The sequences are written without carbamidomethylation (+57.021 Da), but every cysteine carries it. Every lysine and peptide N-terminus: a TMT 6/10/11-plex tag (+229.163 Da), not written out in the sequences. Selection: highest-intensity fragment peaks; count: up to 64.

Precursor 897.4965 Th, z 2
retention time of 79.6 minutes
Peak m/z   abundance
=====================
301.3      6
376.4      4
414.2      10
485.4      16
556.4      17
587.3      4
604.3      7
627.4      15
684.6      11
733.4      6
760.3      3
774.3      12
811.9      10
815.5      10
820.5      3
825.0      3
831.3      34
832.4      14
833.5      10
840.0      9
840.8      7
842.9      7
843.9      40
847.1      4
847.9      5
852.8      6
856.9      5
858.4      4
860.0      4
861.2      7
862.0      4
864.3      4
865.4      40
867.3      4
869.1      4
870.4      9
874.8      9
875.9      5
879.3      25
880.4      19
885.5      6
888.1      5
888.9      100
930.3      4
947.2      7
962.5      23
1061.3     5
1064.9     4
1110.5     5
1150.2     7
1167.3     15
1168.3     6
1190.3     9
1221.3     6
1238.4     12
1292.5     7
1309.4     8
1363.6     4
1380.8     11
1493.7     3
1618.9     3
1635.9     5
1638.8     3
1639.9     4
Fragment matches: 301.3: b1, 414.2: b2, 485.4: b3, 556.4: b4, 587.3: y3-NH3, 604.3: y3, 627.4: b5, 684.6: b6, 733.4: y4, 774.3: b11++, 815.5: y5-NH3, 831.3: b12++, 888.9: precursor-H2O++, 930.3: y6-NH3, 962.5: b8, 1110.5: y7, 1167.3: y8, 1168.3: y8 isotope, 1238.4: y9, 1292.5: y10-NH3, 1309.4: y10, 1363.6: y11-NH3, 1380.8: y11, 1493.7: y12
Interpretation: ALAAAGYDVEKNN (confidence 0.99)
PTMs: only the fixed ones | Formula: C73[13C]8H130N18[15N]2O25 | Theoretical neutral mass: 1792.9725 Da | Mass error: +3.3 ppm | Intensity explained: 51% | Backbone bonds with an ion: 11 of 12 | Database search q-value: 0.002 | Termini: one end was not made by the enzyme | Stretches of unproven order: Y7-D8

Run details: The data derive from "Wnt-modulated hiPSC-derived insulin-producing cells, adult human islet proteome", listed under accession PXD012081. The material is from Homo sapiens. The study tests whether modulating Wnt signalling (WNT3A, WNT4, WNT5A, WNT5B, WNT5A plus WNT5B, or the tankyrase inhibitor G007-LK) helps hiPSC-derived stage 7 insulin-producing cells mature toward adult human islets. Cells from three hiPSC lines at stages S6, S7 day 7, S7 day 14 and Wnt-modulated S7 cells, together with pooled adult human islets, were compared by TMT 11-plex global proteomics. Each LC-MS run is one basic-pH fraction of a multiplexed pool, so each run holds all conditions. Sample conditions: run type: fraction series; material: hiPSC-derived pancreatic endocrine cells and adult pancreatic islets (mixed in TMT pool); extract: basic pH reversed-phase peptide fraction. The protease used was trypsin. Spectra were acquired by CID fragmentation; the instrument was Orbitrap Fusion. Fragment tolerance: 0.5 m/z.